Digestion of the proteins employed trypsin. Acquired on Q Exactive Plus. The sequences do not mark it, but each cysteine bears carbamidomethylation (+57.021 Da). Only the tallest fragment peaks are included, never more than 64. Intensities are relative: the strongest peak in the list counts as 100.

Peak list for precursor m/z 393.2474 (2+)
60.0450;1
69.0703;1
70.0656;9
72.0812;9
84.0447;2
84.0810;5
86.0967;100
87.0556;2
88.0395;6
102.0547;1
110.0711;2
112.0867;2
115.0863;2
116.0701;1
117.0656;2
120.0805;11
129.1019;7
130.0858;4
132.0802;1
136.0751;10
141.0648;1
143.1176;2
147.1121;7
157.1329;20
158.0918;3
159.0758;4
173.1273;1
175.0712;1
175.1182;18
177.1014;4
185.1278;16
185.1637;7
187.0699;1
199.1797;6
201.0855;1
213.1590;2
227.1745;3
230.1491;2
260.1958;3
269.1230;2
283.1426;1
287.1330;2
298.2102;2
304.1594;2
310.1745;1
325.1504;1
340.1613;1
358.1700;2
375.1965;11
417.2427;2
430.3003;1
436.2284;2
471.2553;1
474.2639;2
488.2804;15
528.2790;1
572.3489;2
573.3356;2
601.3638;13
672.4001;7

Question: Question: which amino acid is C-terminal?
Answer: Arginine, written R.

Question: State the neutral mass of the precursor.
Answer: A neutral mass of 784.480 Da follows from (m/z − 1.00728) × 2.

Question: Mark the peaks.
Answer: y1 +R at 175.12, y2 +E at 304.16, y3 +A at 375.20, y4 +L at 488.28, y5 +I at 601.36, y6 +A at 672.40, b2 +LA at 185.13, b3 +I at 298.21, y1-NH3 at 158.09, y2-NH3 at 287.13, y3-NH3 at 358.17, y4-NH3 at 471.26, a2 at 157.13, internal IL-CO at 199.18, internal AE at 201.09, internal IL at 227.17, immonium E-H2O at 84.04, immonium L/I at 86.10, immonium E at 102.05, immonium R-NH3 at 112.09

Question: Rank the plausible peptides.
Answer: LAILAER
ID confidence: fairly high
Could also be: LALLAER - very low
I/L variants: identical fragment masses.

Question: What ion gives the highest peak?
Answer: m/z 86.0967 represents immonium L/I, namely the immonium ion of leucine or isoleucine.